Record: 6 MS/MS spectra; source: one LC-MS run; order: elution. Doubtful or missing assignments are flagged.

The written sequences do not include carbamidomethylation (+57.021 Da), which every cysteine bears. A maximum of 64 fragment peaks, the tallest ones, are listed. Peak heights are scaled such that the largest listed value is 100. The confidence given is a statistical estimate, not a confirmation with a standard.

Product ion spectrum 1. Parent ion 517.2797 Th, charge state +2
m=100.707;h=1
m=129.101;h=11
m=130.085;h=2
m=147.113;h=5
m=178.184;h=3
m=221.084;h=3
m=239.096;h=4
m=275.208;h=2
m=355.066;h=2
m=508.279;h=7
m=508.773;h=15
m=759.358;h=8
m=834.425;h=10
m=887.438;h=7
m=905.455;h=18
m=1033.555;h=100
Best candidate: KASDDEIKK
Conf.: highly likely, 85%
Could also be: other [less likely, 15%]
Peak identities: p+ at 1033.555, y(8)+ at 905.455, p-NH3++ at 508.773, y(1)-H2O+ at 129.101, y(7)+ at 834.425, b(7)+ at 759.358, b(8)+ at 887.438, p-H2O++ at 508.279, y(1)+ at 147.113, y(2)+ at 275.208, y(1)-NH3+ at 130.085

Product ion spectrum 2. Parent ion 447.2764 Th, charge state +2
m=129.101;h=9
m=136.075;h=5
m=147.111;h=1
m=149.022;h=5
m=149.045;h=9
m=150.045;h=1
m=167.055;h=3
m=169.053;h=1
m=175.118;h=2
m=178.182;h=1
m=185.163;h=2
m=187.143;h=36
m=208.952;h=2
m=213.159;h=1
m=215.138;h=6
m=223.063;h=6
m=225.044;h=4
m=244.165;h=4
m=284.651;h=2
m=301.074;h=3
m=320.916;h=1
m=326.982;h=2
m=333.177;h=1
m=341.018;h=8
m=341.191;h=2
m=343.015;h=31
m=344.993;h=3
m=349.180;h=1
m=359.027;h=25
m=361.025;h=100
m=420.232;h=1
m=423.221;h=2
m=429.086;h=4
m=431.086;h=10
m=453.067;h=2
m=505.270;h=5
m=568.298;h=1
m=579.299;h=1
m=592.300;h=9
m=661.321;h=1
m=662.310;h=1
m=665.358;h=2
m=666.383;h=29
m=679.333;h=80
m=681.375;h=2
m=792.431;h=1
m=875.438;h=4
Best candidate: KVPPEVPK
Conf.: less likely, 25%
Could also be: other [more likely than not, 75%]
Peak identities: y(6)+ at 666.383, y(1)-H2O+ at 129.101, y(2)+ at 244.165, y(1)+ at 147.111

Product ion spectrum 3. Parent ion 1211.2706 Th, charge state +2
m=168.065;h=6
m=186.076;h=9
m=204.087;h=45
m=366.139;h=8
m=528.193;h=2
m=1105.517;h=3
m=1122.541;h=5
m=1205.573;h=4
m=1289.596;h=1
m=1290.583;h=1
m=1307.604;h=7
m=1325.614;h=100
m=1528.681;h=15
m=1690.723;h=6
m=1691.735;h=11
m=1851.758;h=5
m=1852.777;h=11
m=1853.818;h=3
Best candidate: unknown

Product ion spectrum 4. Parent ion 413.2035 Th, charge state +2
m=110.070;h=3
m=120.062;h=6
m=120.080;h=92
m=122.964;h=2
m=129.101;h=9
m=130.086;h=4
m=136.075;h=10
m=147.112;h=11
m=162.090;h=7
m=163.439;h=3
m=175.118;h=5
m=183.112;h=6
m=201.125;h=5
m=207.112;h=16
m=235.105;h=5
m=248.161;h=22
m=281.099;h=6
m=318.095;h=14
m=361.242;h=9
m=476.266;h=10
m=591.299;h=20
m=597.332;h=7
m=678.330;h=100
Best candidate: FSDDLTK
Conf.: almost certain, 98%
Could also be: none
Peak identities: y(6)+ at 678.330, imm F at 120.080, y(2)+ at 248.161, y(5)+ at 591.299, a(2)+ at 207.112, internal-SDD at 318.095, y(1)+ at 147.112, y(4)+ at 476.266, y(1)-H2O+ at 129.101, y(3)+ at 361.242, b(2)+ at 235.105, y(1)-NH3+ at 130.086

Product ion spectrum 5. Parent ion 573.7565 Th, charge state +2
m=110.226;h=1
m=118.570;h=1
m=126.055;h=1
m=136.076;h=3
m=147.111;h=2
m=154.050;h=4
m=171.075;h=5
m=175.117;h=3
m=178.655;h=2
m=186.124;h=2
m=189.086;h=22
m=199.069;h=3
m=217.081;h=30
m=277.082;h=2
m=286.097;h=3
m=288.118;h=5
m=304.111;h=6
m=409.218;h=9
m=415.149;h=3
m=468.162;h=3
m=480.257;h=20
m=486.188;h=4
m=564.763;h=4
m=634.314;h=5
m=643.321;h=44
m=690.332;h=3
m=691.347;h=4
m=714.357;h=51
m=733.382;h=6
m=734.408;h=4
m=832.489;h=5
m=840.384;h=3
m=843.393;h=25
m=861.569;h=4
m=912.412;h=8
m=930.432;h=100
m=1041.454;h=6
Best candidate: unidentified

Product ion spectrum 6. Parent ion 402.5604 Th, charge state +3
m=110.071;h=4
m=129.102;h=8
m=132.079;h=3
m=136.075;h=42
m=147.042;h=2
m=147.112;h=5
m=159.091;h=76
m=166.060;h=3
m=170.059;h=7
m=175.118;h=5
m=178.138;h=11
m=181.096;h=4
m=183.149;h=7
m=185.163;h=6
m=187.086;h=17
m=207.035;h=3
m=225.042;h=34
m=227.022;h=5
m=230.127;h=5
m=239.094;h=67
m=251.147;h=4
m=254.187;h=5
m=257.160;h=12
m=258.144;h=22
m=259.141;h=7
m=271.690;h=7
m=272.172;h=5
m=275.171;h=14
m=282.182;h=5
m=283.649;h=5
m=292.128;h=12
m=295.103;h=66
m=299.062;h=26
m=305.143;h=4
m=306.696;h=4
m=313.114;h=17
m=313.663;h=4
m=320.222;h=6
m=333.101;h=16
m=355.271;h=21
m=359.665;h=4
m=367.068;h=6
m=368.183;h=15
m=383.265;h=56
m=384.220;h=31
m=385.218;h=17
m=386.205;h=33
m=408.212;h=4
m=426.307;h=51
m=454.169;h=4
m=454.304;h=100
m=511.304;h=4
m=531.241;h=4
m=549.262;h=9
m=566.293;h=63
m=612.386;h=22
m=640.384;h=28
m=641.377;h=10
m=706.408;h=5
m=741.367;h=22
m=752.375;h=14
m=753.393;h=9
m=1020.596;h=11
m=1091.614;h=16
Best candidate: no confident match

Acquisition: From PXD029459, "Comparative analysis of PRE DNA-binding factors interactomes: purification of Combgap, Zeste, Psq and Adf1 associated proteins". Organism(s): Drosophila melanogaster. Recorded for this sample: strain: S2 cells; material: nuclear extract; extract: immunoprecipitation eluate. The protease here was trypsin. Source instrument: Orbitrap Fusion Lumos.